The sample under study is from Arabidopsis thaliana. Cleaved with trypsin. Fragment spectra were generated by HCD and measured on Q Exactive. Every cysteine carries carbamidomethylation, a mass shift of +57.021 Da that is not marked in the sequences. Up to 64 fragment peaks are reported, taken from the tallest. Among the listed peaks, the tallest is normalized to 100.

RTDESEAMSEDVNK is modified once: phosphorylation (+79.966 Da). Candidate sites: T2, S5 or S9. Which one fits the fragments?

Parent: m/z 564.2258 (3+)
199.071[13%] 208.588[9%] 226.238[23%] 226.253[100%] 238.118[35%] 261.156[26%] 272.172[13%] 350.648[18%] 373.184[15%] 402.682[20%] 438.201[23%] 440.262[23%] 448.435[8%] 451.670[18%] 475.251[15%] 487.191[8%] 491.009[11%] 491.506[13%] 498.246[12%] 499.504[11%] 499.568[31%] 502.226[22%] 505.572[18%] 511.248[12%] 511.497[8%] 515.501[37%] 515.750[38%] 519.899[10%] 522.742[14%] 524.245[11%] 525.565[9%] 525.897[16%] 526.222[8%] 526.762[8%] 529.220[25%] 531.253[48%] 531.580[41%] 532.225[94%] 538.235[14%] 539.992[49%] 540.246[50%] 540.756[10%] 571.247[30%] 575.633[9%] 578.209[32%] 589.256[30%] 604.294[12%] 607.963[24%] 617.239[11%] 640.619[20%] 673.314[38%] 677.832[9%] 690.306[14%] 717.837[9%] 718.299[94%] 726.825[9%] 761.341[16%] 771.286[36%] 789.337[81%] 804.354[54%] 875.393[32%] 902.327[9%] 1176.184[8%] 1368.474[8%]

b6 at 718.299, y6 at 771.286 and b7 at 789.337: consistent with S9, not with S5. A modification at S9 accounts for b6 at 718.299, y6 at 771.286 and b7 at 789.337, whereas one at T2 does not. Modified at S9: RTDESEAMS(ph)EDVNK.

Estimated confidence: firm
Labelled peaks: 718.30 -> b6; 789.34 -> b7; 804.35 -> y7-H3PO4; 673.31 -> y6-H3PO4; 771.29 -> y6; 875.39 -> y8-H3PO4; 589.26 -> b5; 571.25 -> b5-H2O; 261.16 -> y2; 438.20 -> y8-H3PO4++; 502.23 -> b4; 402.68 -> y7-H3PO4++; 451.67 -> y7++; 350.65 -> b6-H2O++; 761.34 -> a7; 475.25 -> y4; 373.18 -> b3; 690.31 -> a6; 604.29 -> y5; 617.24 -> b11-H3PO4++; 902.33 -> y7; 487.19 -> y8++